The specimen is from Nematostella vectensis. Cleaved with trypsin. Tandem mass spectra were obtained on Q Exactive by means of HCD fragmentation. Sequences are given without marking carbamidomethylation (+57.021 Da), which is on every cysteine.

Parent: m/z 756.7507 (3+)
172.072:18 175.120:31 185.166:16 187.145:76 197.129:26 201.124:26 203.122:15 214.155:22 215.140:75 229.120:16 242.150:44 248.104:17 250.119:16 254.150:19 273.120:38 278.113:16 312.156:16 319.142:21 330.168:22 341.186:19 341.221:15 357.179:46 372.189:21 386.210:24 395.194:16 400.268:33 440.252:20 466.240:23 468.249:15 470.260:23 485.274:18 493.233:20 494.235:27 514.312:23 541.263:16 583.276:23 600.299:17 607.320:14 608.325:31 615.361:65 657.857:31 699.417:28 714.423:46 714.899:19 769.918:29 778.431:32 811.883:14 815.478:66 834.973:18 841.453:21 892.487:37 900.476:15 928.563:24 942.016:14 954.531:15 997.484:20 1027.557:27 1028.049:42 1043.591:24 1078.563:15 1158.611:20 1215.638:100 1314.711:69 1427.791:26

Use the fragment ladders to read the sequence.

With m/z 756.7507 and charge 3+, the precursor has a neutral mass of 2267.230 Da.

The y-ion series, read from the C-terminus, with a start of 19.018 (water plus a proton):
y1 175.120: +156.102 = R
y3 400.268: +225.148 = a gap that fits K + P (order open)
y4 514.312: +114.044 = N
y5 615.361: +101.049 = T
y6 714.423: +99.062 = V
y7 815.478: +101.055 = T
y8 928.563: +113.085 = L/I
y9 1043.591: +115.028 = D
y10 1158.611: +115.020 = D
y11 1215.638: +57.027 = G
y12 1314.711: +99.073 = V
y13 1427.791: +113.080 = L/I
From the final y ion to the full peptide (MH+): 840.45 = an unassigned stretch

The b ladder begins at 1.007 (a proton) and is read from the N-terminus:
b2 215.140: +214.133 = a gap that fits L/I + T (order open)
b4 386.210: +171.070 = a gap that fits G + N (order open)
b5 485.274: +99.064 = V
b6 600.299: +115.025 = D
b8 841.453: +241.154 = a gap that fits L/I + Q (order open)
b9 954.531: +113.078 = L/I

The steps fix [gap 214.133][gap 171.070]VD[gap 241.154]LVGDDLTVTN[gap 225.148]R, where a mass stands for residues that they leave open. Read L as L or I.

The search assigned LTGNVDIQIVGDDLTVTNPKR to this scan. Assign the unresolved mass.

The gap of 214.133 is LT, calculated 214.132.
The gap of 171.070 is GN, calculated 171.064.
The gap of 241.154 is IQ, calculated 241.143.
The gap of 225.148 is PK, calculated 225.148.
Its calculated mass is 2267.212 Da, and the precursor gives 2267.230.

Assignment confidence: confident
Peak identities:
ion	m/z
y11	1215.638
a2	187.145
b2	215.140
y12	1314.711
y7	815.478
y5	615.361
int. DIQ	357.179
y6	714.423
int. IQ	242.150
int. TGN	273.120
y16++	892.487
y3	400.268
y14++	778.431
y12++	657.857
y1	175.120
y11++	608.325
y14-NH3++	769.918
y19++	1027.557
b2-H2O	197.129
y13	1427.791
int. TV	201.124
y9	1043.591
b4	386.210
y8	928.563
y4	514.312
int. DIQI	470.260
b6-NH3	583.276
int. IQ-CO	214.155
int. DLT	330.168
int. TGNV	372.189
b8	841.453
y10	1158.611
b3-H2O	254.150
int. GN	172.072
b5	485.274
y15++	834.973
b6	600.299
int. DLT-H2O	312.156
int. DI	229.120
b5-NH3	468.249
int. QIV	341.221
b9	954.531
y17++	942.016